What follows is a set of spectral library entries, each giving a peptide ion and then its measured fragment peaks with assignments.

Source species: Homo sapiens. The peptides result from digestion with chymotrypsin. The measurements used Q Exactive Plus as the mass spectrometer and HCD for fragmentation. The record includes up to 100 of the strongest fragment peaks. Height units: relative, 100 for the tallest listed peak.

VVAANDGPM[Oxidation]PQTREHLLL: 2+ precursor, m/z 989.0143
106.336 6
109.892 6
109.947 7
110.072 15 H immonium
120.081 6
129.103 15
136.076 6
143.082 6 internal AA
171.149 30 a2+
178.053 12
199.144 38 b2+
199.181 6
210.025 19
227.176 7 y2-H2O+
251.152 11 internal HL
257.126 8 internal AAN
270.181 43 b3+
313.225 10 a4+
341.218 15 b4+
356.196 7
372.151 25 internal AAND
495.329 13 y4+
570.290 35 b6+
582.285 13
606.834 6
610.292 8
638.823 11
639.335 6
672.374 17 y12-CH4SO++
674.862 6
697.323 6
704.374 32 y12++
711.318 10
721.383 6
729.894 8
753.371 6 y13-NH3++
761.894 7 y13++
764.389 13
767.865 12
769.870 12
778.383 33
780.477 14 y6+
786.909 6 y14-CH4SO++
787.399 7
787.873 6
788.883 6
792.404 7
795.427 11
796.384 33
799.754 33
800.086 34
800.420 23
801.379 13 b15-H2O++
810.385 65 b15++
818.904 10 y14++
820.927 21
822.426 9
824.401 11
826.427 7
834.926 38
844.424 7
849.436 7
852.926 33
857.941 24 y16-CH4SO++
858.429 25
866.925 67 b16++
881.537 12
882.448 6
883.457 6
889.945 29 y16++
891.467 36
900.969 8
907.490 7
909.470 9
914.470 8 b17-H2O++
914.956 6 b17-NH3++
923.466 52 b17++
932.476 7
940.434 6
945.480 6
948.003 17
957.014 100 precursor-CH4SO++
971.503 7
975.539 6
980.003 15 precursor-H2O++
980.510 33 precursor-NH3++
1014.529 6
1050.483 6
1101.195 7
1106.634 60 y9+
1286.725 13 y11-CH4SO+
1343.749 31 y12-CH4SO+
1350.713 16 y11+
1407.744 40 y12+
1418.703 6 b14-CH4SO+
1458.743 11
1482.700 9 b14+
1522.757 13 y13+
1572.806 9 y14-CH4SO+
1636.797 11 y14+
Match probability: 0.99

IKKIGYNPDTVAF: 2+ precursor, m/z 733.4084
110.072 16
115.087 11
120.081 34 F immonium
129.102 100
136.076 21 Y immonium
143.118 11
158.093 7
166.055 7
166.086 70 y1+
171.113 18
173.128 22
182.081 9
185.092 15
186.087 8
193.097 9
201.123 26
202.083 10
210.025 18
213.087 50
221.092 7
237.123 60 y2+
242.186 20 b2+
273.119 12
279.134 10
296.124 15 internal PDT-H2O
297.156 9
314.134 16 internal PDT
315.167 17
338.182 14
370.283 9 b3+
386.204 11
395.192 10
413.205 10 internal PDTV
451.267 9
483.365 12 b4+
484.236 9
515.289 19 b9++
525.114 11
540.790 7
542.313 11
551.815 7
555.712 39
556.810 27 b10-H2O++
559.289 13
565.813 27 b10++
576.310 14
579.362 28
583.831 7
586.310 45
592.345 14
592.841 17
594.326 9
601.351 35
606.345 22 b11-H2O++
615.349 35 b11++
624.819 6
629.314 7
633.330 36
636.868 12
642.851 6
649.321 15 y6+
650.869 32 b12++
651.854 12
661.751 15
662.252 34
667.844 8
668.330 9
676.845 58
694.391 18
703.448 16 b6+
712.382 7
717.379 12
724.389 13
724.877 21
737.190 9
807.476 18
817.494 32 b7+
818.509 9
838.431 17
856.396 8
878.511 30
933.567 7
970.499 7
988.506 12
993.537 31
1029.572 12 b9+
1059.551 9
1080.569 56
1110.416 28
1112.400 11
1112.626 7
1116.612 9
1130.620 23 b10+
1151.607 23
1187.656 8
1224.630 10 y11+
1229.693 28 b11+
1265.646 16
1300.728 10 b12+
1352.696 11
Match probability: 0.99

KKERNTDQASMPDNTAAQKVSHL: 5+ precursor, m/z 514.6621
101.071 7 Q immonium
104.053 46 M immonium
110.071 14 H immonium
115.087 3 internal AA-CO
120.081 13
129.102 32 b2++
132.102 4 y1+
136.076 4
143.081 5 internal AA
150.058 4
156.077 3
185.092 8 internal PD-CO
200.103 4 internal QA
210.025 6
213.087 19 internal PD
216.098 4 internal NT
225.098 6 internal SH
233.165 6
269.161 12 y2+
327.129 12 internal PDN
334.175 4 b8+++
356.192 12 y3+
371.861 4
375.189 4
380.862 7
386.868 8 b10+++
410.166 4
414.245 8 internal KER
421.553 5
421.884 6
422.714 5
427.251 4 y8++
427.558 66 y12+++
428.175 6 internal PDNT
431.272 23
436.733 9 b7++
445.252 4
449.461 4
449.712 3
455.262 9 y4+
458.268 4
471.236 4 y13+++
477.781 5
481.200 4
486.281 5
492.249 5 b8-NH3++
497.279 5
499.209 5
500.277 5
500.762 28 b8++
518.759 3
522.282 5
526.282 5 y10-NH3++
526.761 7
527.272 10 b9-H2O++
527.769 11 b9-NH3++
534.794 17 y10++
535.766 4
536.280 43 b9++
544.280 4
548.280 4
555.287 3
556.792 6
557.287 7
557.777 3
561.288 6
562.280 11
565.800 3
566.281 5
570.248 4 internal PDNTAA
570.791 62 b10-H2O++
575.285 12
579.796 100 b10++
583.365 10
584.288 13
592.308 18 y11++
598.316 4
598.808 5
598.943 5
607.317 9
623.311 4
631.828 14 y12-H2O++
632.325 16 y12-NH3++
636.312 13 b11-H2O++
640.833 82 y12++
642.329 3
645.317 27 b11++
668.822 4
694.393 4 y6-NH3+
706.356 4 y13++
711.416 5 y6+
782.452 16 y7+
787.430 7
853.488 12 y8+
872.450 5 b7+
925.464 3
954.540 4 y9+
1012.497 4
1030.492 3
1068.585 4 y10+
Match probability: 0.99